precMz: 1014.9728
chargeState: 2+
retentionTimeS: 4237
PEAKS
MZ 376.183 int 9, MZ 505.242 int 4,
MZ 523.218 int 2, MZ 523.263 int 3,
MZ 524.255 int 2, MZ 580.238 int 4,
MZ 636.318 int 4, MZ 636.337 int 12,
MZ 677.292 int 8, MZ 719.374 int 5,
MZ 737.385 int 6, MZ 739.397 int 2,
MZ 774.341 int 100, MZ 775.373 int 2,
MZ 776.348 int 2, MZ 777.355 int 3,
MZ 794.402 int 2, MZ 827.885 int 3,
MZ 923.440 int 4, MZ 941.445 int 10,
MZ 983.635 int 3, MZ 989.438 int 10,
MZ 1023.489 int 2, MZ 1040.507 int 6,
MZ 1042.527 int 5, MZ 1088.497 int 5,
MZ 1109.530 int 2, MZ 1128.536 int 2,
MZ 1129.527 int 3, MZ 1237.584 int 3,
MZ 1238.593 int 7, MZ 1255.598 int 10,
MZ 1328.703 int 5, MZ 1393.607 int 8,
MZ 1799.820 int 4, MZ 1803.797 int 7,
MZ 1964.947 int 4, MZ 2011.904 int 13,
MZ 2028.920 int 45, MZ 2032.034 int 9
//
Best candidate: EVFFLTGM[Oxidation]VSQPPGTDC[Carbamidomethyl]K
Match confidence: 0.99
Competing matches: nothing close
Modifications: oxidation on M8 and carbamidomethylation on C17; Calculated monoisotopic mass: 2027.9333 Da; Precursor error: -1.1 ppm; Intensity explained: 62%; Order taken from the database: E1-F3, S10-Q11, T15-K18
Ion assignments: 376.183 b3, 505.242 b4-H2O, 523.218 y4, 523.263 b4, 580.238 y5, 636.337 b5, 677.292 y6, 719.374 b6-H2O, 737.385 b6, 774.341 y7, 794.402 b7, 923.440 b8-H2O, 941.445 b8, 989.438 y9, 1040.507 b9, 1088.497 y10, 1109.530 b10-H2O, 1237.584 b11-H2O, 1255.598 b11, 1393.607 y13

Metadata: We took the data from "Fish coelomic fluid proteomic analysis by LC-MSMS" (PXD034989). Digestion enzyme: trypsin. What were the spectra measured on? timsTOF Pro.